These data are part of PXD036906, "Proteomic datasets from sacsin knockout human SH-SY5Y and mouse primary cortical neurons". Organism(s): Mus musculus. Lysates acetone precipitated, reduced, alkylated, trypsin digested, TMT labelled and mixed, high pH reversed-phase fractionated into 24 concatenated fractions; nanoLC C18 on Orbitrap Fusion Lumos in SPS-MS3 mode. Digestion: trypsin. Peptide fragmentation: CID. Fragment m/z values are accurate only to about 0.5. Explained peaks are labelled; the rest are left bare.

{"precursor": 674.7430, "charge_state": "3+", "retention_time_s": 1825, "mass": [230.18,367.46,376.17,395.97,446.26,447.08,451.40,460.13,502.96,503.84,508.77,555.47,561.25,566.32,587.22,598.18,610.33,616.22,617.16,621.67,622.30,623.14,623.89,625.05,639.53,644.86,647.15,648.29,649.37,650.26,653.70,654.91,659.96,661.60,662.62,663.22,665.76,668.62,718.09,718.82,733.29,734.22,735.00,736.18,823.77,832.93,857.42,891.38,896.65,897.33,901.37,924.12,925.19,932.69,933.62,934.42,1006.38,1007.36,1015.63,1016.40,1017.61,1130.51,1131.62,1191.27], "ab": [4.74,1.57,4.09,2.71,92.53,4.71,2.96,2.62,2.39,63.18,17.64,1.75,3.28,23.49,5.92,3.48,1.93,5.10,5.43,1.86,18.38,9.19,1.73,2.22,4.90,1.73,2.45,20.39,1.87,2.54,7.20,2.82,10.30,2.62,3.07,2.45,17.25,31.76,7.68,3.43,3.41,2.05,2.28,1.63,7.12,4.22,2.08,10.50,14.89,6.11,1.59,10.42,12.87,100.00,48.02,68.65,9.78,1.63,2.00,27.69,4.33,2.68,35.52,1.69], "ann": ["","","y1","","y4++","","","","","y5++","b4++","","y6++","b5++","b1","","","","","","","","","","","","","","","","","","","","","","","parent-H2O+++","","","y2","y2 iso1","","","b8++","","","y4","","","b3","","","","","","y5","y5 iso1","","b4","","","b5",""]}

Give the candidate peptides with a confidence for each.
[+229.1629]-K[+229.1629]WQDDTGK[+229.1629]K[+229.1629], 99%

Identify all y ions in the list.
y1, y2, y4, y5 and y6.

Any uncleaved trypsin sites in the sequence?
Missed sites: 2, after K1 and K8.